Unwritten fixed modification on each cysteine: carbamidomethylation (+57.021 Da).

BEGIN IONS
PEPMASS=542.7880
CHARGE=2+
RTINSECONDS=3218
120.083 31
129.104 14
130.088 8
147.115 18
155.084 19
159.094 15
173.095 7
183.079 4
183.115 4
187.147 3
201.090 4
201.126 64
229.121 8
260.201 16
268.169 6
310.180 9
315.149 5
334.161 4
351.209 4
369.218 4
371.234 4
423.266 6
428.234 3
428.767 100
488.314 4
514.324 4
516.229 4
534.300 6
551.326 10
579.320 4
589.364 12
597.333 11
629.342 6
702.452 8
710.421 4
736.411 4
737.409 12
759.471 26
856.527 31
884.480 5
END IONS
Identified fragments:
120.083: imm(F)
129.104: y(1)-H2O
130.088: y(1)-NH3
147.115: y(1)
159.094: imm(W)
173.095: a(2)
183.079: b(2)-H2O
201.090: b(2)
310.180: y(2)
423.266: y(3)
428.234: internal WQL
516.229: b(4)-H2O
534.300: y(4)-NH3
551.326: y(4)
737.409: y(5)
884.480: y(6)
Proposed peptides:
1) EAFWQLYK 90%
PTMs: none
Monoisotopic mass: 1083.5389 Da
Error: +20.7 ppm
Bond coverage: 6 of 7
Protein: Putative competence-damage inducible protein (cinA, A0A1D2L7N7)
Protein's organism: Brochothrix thermosphacta
Residues whose order the peaks leave open: E1-A2
Looks chimeric with: DLPGLTVEIK, 2+, precursor 542.82. Ions: b(2) 229.121, y(2) 260.201, y(4) 488.314, y(5) 589.364, b(6) 597.333, y(6) 702.452, y(7) 759.471, y(8) 856.527

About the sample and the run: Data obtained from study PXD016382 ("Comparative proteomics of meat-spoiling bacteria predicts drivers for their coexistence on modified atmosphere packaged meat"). Conditions of this sample: material: bacterial cells; medium: meat simulation medium; time: exponential growth phase. Digestion: trypsin. Acquisition: HCD on Q Exactive HF-X.